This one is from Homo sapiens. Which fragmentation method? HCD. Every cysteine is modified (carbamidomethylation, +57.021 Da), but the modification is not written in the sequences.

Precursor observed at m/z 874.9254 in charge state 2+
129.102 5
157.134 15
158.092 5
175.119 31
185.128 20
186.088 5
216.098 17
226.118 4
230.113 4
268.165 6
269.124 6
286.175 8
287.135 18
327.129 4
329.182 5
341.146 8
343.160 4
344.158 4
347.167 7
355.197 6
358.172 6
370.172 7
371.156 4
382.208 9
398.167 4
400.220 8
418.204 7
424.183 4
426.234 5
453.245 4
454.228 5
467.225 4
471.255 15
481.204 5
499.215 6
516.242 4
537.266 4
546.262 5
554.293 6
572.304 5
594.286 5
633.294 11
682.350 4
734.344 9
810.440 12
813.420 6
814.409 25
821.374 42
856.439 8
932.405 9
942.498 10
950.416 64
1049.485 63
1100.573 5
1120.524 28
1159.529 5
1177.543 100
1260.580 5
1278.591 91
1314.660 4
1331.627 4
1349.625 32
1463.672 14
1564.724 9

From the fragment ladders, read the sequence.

Given a precursor m/z of 874.9254 and a charge of 2+, the neutral mass equals 1747.836 Da.

y series (read from the C-terminus; start 19.018, water plus a proton):
y1 175.119: +156.101 = R
y3 347.167: +172.048 = a gap consistent with D + G
y4 418.204: +71.037 = A
y5 546.262: +128.058 = Q
y6 633.294: +87.032 = S
y7 734.344: +101.050 = T
y8 821.374: +87.030 = S
y9 950.416: +129.042 = E
y10 1049.485: +99.069 = V
y11 1120.524: +71.039 = A
y12 1177.543: +57.019 = G
y13 1278.591: +101.048 = T
y14 1349.625: +71.034 = A
y15 1463.672: +114.047 = N
y16 1564.724: +101.052 = T
Gap from the last y ion to MH+: 184.12 = a gap consistent with A + L/I

b series read N-terminus first; origin at a proton (1.007):
b2 185.128: +184.121 = a gap consistent with A + L/I
b3 286.175: +101.047 = T
b4 400.220: +114.045 = N
b5 471.255: +71.035 = A
b6 572.304: +101.049 = T

These singly charged ions give only part of the sequence: [184.121]TNATGAVESTSQA[172.048]R.

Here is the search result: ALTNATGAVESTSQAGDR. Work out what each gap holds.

184.121: AL, 184.121 by calculation
172.048: GD, 172.048 by calculation
The peptide's calculated mass is 1747.834 Da.

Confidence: 0.99
Fragment ions:
157.134 → a2
158.092 → y1-NH3
175.119 → y1
185.128 → b2
186.088 → internal-NA
216.098 → internal-TN
230.113 → internal-ATG
268.165 → b3-H2O
269.124 → internal-TNA-H2O
286.175 → b3
287.135 → internal-TNA
329.182 → internal-LTN
344.158 → internal-NATG
347.167 → y3
382.208 → b4-H2O
400.220 → b4
418.204 → y4
453.245 → b5-H2O
454.228 → b5-NH3
471.255 → b5
516.242 → y10-H2O^2
546.262 → y5
554.293 → b6-H2O
572.304 → b6
633.294 → y6
682.350 → b8-H2O
734.344 → y7
821.374 → y8
932.405 → y9-H2O
950.416 → y9
1049.485 → y10
1120.524 → y11
1159.529 → y12-H2O
1177.543 → y12
1260.580 → y13-H2O
1278.591 → y13
1349.625 → y14
1463.672 → y15
1564.724 → y16